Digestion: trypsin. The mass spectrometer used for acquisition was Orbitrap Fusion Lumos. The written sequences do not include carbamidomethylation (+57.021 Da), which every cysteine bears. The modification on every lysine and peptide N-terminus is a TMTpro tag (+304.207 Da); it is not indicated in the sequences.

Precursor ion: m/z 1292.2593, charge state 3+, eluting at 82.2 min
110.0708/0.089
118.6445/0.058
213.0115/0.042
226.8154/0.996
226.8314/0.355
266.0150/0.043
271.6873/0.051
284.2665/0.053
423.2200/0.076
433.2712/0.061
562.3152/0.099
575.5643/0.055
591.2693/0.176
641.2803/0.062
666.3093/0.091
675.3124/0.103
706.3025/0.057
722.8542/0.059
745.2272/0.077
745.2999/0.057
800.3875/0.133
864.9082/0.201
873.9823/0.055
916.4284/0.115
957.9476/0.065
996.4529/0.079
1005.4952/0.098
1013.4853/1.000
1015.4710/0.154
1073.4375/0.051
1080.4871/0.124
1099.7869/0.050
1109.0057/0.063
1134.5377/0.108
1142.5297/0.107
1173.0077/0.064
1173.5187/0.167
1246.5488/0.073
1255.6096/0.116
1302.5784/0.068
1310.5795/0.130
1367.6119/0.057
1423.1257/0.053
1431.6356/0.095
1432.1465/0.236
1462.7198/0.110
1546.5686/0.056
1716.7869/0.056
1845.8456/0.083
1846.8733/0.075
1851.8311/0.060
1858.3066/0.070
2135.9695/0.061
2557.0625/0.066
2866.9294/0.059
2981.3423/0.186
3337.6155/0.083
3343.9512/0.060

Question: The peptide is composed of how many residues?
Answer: It contains 29 residues.

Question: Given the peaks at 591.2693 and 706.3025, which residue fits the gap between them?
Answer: That is a gap of 115.0332, so it matches aspartate (D) (residue mass 115.0269).

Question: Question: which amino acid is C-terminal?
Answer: The residue is arginine (R).

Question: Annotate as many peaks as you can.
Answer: 591.2693 = y5, 706.3025 = y6, 916.4284 = y8, 1013.4853 = y9, 1142.5297 = y10, 1255.6096 = y11, 1716.7869 = y15, 1845.8456 = y16, 433.2712 = b1, 562.3152 = b2, 1005.4952 = b5, 1134.5377 = b6, 1462.7198 = b9, 800.3875 = b10^2, 864.9082 = b11^2, 957.9476 = b12^2, 1015.4710 = b13^2, 1173.0077 = b16^2, 1246.5488 = b17^2, 1310.5795 = b18^2, 1431.6356 = b20^2, 996.4529 = y9-17, 1423.1257 = b20-17^2, 423.2200 = int. PPLD, 110.0708 = imm. H, 1173.5187 = b16^2 M+1, 1432.1465 = b20^2 M+1

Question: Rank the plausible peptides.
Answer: QEWQEENTLHEWDEGEFQLEPPLDTEEGR
Posterior probability: 0.99

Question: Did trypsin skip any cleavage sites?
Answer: The peptide contains none.